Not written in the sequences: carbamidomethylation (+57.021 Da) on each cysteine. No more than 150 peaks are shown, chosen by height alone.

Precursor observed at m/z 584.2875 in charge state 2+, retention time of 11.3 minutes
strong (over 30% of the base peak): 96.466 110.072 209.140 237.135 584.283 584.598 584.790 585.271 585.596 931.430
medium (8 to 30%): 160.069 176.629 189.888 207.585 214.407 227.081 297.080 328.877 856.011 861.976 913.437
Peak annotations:
  110.072 immonium H
  209.140 a2
  237.135 b2
  584.283 parent 2+
  584.790 parent 2+ 13C
  913.437 y7-H2O
  931.430 y7
Plausible peptides:
* HVHQYEQAR, 60%

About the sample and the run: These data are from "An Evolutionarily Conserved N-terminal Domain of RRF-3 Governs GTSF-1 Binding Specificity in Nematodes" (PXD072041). Species in the dataset: Caenorhabditis briggsae and Pristionchus pacificus. Sample details: material: whole animals (gravid adults); genotype: wild type; treatment: IgG control (rabbit IgG); time: adult; extract: immunoprecipitation. enzyme=trypsin. Fragmentation was carried out by HCD, with Q Exactive Plus as the instrument.